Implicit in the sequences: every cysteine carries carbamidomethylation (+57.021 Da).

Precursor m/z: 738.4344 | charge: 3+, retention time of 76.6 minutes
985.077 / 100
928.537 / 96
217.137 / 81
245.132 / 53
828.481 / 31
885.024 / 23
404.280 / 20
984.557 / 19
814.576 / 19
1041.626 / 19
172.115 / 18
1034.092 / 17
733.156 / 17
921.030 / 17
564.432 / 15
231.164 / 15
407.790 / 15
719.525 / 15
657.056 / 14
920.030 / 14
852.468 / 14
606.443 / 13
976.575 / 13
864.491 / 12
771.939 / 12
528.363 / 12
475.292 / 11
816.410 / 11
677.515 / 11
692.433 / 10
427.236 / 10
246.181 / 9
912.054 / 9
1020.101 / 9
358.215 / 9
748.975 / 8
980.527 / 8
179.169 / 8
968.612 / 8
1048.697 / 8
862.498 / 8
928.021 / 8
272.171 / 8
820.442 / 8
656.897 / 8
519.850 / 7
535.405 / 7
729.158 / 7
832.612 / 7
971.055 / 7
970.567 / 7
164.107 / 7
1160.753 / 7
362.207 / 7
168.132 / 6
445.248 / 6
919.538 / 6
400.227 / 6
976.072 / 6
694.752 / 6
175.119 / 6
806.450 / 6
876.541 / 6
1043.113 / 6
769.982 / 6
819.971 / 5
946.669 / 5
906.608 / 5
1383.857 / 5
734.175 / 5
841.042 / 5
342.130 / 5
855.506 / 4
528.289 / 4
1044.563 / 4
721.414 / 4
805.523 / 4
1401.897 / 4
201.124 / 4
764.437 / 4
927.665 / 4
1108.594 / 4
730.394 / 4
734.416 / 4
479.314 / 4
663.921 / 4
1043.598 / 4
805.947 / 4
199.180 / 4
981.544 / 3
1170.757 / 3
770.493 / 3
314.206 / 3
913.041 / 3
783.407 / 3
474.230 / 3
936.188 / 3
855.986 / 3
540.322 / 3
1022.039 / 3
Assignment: MLISILTERSNAQRQLIVK, near certain, 99%
Modifications: none; Theoretical neutral mass: 2212.2726 Da; Error: +4.0 ppm; Share of listed intensity explained: 52%; Protein match: Annexin A3 (ANXA3, P12429); Protein positions: 40-58; Observed mass: 2212.281 Da; Order not fixed by the main ion series: R9-L16
Ion assignments: y17^2+ at 985.08, y16^2+ at 928.54, a2 at 217.14, b2 at 245.13, y14^2+ at 828.48, y15^2+ at 885.02, b17^2+ at 984.56, y18^2+ at 1041.63, b18^2+ at 1034.09, y17^3+ at 657.06, y16-17^2+ at 920.03, y17-17^2+ at 976.58, y13^2+ at 771.94, b4-18 at 427.24, y2 at 246.18, b3 at 358.22, b16^2+ at 928.02, y11^2+ at 656.90, b4 at 445.25, y16-18^2+ at 919.54, y17-18^2+ at 976.07, y18^3+ at 694.75, y14-17^2+ at 819.97, y12^2+ at 721.41, internal-IS at 201.12, internal-LIS at 314.21, internal-TERS at 474.23, b5-18 at 540.32

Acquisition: The sample analysed here came from Homo sapiens. Protease for the digest: trypsin. Fragmentation was carried out by HCD.